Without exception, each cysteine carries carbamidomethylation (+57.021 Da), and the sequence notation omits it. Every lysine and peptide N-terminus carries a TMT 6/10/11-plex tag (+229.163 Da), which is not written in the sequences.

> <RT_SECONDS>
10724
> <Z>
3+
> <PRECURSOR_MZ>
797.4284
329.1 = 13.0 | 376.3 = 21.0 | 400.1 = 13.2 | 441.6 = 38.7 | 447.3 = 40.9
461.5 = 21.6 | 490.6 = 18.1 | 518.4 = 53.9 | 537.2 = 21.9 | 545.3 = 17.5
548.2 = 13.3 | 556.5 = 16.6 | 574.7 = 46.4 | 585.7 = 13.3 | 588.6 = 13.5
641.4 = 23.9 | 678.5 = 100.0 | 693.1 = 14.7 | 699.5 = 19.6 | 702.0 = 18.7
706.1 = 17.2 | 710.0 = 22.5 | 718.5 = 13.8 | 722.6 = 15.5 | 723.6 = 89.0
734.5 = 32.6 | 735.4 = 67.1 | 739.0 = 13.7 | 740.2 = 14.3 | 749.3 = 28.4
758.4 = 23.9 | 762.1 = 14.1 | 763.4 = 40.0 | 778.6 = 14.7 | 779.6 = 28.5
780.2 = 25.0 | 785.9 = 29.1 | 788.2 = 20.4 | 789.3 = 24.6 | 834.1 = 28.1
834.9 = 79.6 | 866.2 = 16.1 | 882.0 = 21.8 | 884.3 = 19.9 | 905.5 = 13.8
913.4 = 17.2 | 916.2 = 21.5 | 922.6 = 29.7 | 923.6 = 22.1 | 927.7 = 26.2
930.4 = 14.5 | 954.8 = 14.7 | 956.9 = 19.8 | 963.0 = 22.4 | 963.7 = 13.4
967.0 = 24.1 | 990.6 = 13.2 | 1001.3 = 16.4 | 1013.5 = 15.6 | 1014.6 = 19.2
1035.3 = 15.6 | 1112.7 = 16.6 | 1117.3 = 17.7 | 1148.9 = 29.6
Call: AVGALLGAMVGDALGAAGEFNTR
Match confidence: fairly confident
Elemental formula: C101[13C]4H173N28[15N]O32S | Error: +0.3 ppm | Matched intensity: 36% | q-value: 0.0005 | Protein match: ADP-ribosylhydrolase ARH3 (PAPYR_9262, A0ABQ8UEB0) | Protein positions: 10-32 | Species: Paratrimastix pyriformis | Neutral mass: 2389.263 Da
Peak labels:
  723.6 y6
  922.6 y9 +GAA
  518.4 y10++ +L
  641.4 b5
  1112.7 b10
  585.7 b11++ +G
  678.5 b13++ +DA
  735.4 b14++ +L
  763.4 b15++ +G
  834.9 b17++ +AA
  927.7 b19++ +GE
  1001.3 b20++ +F
  923.6 y9 isotope

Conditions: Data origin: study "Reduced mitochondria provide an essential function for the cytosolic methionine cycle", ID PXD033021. The material is from Paratrimastix pyriformis. Recorded for this sample: material: cells; tmt channels: differential centrifugation subcellular fractions (LOPIT). The proteins underwent trypsin digestion. Instrument: Orbitrap Fusion, CID. Fragment m/z values are accurate only to about 0.5.